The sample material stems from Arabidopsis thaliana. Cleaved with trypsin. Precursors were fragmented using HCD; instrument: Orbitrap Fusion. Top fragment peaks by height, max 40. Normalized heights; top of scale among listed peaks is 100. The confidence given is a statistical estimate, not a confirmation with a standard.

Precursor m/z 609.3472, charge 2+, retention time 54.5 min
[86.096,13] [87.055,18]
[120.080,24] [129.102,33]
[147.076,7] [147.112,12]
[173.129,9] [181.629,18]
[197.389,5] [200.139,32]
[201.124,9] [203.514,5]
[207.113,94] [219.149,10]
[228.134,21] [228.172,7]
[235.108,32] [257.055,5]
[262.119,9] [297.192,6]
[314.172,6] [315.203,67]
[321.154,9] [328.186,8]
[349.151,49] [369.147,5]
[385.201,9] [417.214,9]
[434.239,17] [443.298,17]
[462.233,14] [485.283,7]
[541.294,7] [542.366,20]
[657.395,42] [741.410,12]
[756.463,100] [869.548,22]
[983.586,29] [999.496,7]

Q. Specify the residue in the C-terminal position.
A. Residue: lysine (K).

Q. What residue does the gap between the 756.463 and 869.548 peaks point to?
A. It works out to 113.085, which fits leucine or isoleucine (L/I) (residue mass 113.084).

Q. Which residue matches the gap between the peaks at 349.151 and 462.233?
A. For a gap of 113.082, the match is leucine or isoleucine (L/I), with residue mass 113.084.

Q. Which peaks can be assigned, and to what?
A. 147.11 -> y1 +K, 315.20 -> y3 +PA, 443.30 -> y4 +K, 542.37 -> y5 +V, 657.40 -> y6 +D, 756.46 -> y7 +V, 869.55 -> y8 +I, 983.59 -> y9 +N, 235.11 -> b2 +SF, 349.15 -> b3 +N, 462.23 -> b4 +I, 129.10 -> y1-H2O, 200.14 -> y2-H2O, 201.12 -> y2-NH3, 297.19 -> y3-H2O, 207.11 -> a2, 321.15 -> a3, 434.24 -> a4, 228.13 -> internal-NI, 228.17 -> internal-VK, 262.12 -> internal-FN, 314.17 -> internal-VDV, 328.19 -> internal-IVD, 86.10 -> L/I immonium, 87.06 -> N immonium, 120.08 -> F immonium

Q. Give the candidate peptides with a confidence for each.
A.
#1 SFNIVDVKPAK | 0.99

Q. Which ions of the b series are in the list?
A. b2, b3 and b4.